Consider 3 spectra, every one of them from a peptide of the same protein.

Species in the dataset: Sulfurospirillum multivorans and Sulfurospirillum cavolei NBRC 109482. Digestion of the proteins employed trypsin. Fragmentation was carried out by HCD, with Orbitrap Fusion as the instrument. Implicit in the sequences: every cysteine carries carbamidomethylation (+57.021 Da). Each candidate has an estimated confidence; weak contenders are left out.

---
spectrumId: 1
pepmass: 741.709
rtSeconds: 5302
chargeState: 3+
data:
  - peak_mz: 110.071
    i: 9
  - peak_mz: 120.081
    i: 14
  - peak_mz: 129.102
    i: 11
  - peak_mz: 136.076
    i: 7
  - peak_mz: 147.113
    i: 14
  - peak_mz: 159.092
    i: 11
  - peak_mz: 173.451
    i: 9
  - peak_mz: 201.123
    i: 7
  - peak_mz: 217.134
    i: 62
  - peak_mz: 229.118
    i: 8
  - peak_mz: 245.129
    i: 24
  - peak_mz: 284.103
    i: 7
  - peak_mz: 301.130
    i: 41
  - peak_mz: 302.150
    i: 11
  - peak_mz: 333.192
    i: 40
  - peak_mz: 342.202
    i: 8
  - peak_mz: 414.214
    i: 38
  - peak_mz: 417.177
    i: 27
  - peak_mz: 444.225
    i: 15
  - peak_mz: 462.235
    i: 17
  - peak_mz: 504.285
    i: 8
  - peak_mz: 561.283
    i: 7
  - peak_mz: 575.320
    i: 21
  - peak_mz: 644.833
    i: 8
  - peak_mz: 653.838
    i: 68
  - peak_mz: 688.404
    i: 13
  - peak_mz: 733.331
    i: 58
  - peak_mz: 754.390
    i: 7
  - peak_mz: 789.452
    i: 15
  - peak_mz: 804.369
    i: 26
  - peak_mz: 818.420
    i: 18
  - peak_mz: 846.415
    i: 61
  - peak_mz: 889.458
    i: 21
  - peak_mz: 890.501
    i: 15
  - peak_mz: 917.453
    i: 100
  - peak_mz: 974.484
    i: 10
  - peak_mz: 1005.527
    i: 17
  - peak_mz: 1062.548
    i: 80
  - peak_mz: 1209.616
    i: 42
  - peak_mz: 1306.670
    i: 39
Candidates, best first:
1. YHIFGDLAPFGDTTLLEWK (99%)
Peak assignments:
| m/z | ion |
|---|---|
| 147.113 | y1 |
| 333.192 | y2 |
| 462.235 | y3 |
| 575.320 | y4 |
| 688.404 | y5 |
| 789.452 | y6 |
| 890.501 | y7 |
| 1005.527 | y8 |
| 1062.548 | y9 |
| 1209.616 | y10 |
| 1306.670 | y11 |
| 653.838 | y11++ |
| 301.130 | b2 |
| 414.214 | b3 |
| 561.283 | b4 |
| 733.331 | b6 |
| 846.415 | b7 |
| 917.453 | b8 |
| 129.102 | y1-H2O |
| 444.225 | y3-H2O |
| 644.833 | y11-H2O++ |
| 818.420 | a7 |
| 889.458 | a8 |
| 201.123 | int(DL-CO) |
| 217.134 | int(PF-CO) |
| 229.118 | int(DL) |
| 245.129 | int(PF) |
| 302.150 | int(PFG) |
| 417.177 | int(PFGD) |
| 110.071 | imm(H) |
| 120.081 | imm(F) |
| 136.076 | imm(Y) |
| 159.092 | imm(W) |

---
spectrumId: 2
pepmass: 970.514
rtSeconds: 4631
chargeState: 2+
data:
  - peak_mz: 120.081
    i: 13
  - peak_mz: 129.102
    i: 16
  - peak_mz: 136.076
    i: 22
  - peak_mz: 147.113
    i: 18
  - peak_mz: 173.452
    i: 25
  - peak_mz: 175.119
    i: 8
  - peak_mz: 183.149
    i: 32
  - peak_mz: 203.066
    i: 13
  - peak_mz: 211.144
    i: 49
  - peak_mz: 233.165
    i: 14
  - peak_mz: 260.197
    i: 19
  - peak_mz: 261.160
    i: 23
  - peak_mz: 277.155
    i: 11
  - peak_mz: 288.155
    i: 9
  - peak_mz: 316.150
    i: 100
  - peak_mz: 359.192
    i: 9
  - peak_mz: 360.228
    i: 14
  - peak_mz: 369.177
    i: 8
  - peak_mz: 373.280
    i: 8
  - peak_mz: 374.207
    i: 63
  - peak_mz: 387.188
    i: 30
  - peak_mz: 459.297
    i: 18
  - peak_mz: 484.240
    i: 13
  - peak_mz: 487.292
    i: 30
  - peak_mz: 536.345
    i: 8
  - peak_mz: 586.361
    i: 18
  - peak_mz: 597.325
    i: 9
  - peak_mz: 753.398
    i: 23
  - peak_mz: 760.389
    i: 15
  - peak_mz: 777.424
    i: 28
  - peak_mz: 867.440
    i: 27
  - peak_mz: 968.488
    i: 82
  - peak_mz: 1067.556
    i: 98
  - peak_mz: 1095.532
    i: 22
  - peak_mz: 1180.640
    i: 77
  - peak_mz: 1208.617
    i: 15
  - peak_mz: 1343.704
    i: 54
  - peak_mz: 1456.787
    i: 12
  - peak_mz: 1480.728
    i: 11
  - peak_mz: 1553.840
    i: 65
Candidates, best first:
1. SDLAPLYIVTNGCYIIK (99%)
Peak assignments:
| m/z | ion |
|---|---|
| 147.113 | y1 |
| 260.197 | y2 |
| 373.280 | y3 |
| 536.345 | y4 |
| 753.398 | y6 |
| 867.440 | y7 |
| 968.488 | y8 |
| 1067.556 | y9 |
| 1180.640 | y10 |
| 1343.704 | y11 |
| 1456.787 | y12 |
| 1553.840 | y13 |
| 777.424 | y13++ |
| 203.066 | b2 |
| 316.150 | b3 |
| 387.188 | b4 |
| 484.240 | b5 |
| 597.325 | b6 |
| 760.389 | b7 |
| 129.102 | y1-H2O |
| 369.177 | b4-H2O |
| 288.155 | a3 |
| 359.192 | a4 |
| 183.149 | int(PL-CO) |
| 211.144 | int(PL) |
| 277.155 | int(LY) |
| 374.207 | int(PLY) |
| 487.292 | int(PLYI) |
| 586.361 | int(PLYIV) |
| 136.076 | imm(Y) |

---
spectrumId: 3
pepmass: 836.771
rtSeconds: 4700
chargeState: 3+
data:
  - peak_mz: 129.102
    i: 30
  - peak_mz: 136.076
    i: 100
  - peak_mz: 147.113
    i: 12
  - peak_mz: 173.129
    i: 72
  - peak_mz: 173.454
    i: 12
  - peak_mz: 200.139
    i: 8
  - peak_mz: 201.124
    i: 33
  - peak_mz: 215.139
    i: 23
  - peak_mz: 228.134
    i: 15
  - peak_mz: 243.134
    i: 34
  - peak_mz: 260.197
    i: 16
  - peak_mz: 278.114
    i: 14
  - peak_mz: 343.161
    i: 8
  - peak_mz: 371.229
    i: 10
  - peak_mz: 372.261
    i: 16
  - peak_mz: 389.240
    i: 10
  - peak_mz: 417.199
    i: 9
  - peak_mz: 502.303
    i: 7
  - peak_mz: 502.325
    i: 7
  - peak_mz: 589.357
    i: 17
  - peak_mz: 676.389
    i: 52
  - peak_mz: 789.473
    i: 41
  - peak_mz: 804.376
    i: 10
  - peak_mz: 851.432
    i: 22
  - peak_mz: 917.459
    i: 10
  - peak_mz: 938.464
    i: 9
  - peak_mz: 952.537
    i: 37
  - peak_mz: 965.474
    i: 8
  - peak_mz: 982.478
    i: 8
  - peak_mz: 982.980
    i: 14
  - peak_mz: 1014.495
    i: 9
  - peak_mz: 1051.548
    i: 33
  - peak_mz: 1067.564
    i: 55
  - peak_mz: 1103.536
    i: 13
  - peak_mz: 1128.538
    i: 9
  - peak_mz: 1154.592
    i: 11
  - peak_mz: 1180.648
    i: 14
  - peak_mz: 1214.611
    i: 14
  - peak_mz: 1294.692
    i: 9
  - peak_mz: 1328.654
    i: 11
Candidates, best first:
1. SLYGEKPYLYNLDYLSSIEIK (99%)
Peak assignments:
| m/z | ion |
|---|---|
| 147.113 | y1 |
| 260.197 | y2 |
| 389.240 | y3 |
| 502.325 | y4 |
| 589.357 | y5 |
| 676.389 | y6 |
| 789.473 | y7 |
| 952.537 | y8 |
| 1067.564 | y9 |
| 1180.648 | y10 |
| 1294.692 | y11 |
| 1154.592 | y19++ |
| 201.124 | b2 |
| 938.464 | b8 |
| 1051.548 | b9 |
| 1214.611 | b10 |
| 1328.654 | b11 |
| 129.102 | y1-H2O |
| 371.229 | y3-H2O |
| 173.129 | a2 |
| 200.139 | int(NL-CO) |
| 228.134 | int(NL) |
| 278.114 | int(YN) |
| 343.161 | int(NLD) |
| 417.199 | int(SSIE) |
| 502.303 | int(KPYL) |
| 136.076 | imm(Y) |
Probably co-isolated: IEISTPEMNYLLWLSDDDPKK, charge 3, m/z 836.42; its peaks: b2 243.134, y3 372.261, y7 804.376, y8 917.459, y9 1103.536

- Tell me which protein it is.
  Glycosyltransferase (SMUL_2555, A0AA86E3G5, Sulfurospirillum multivorans).

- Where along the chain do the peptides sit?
  YHIFGDLAPFGDTTLLEWK (15-33), SDLAPLYIVTNGCYIIK (149-165), SLYGEKPYLYNLDYLSSIEIK (174-194).

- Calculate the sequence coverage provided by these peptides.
  57 of 216 residues covered (26%).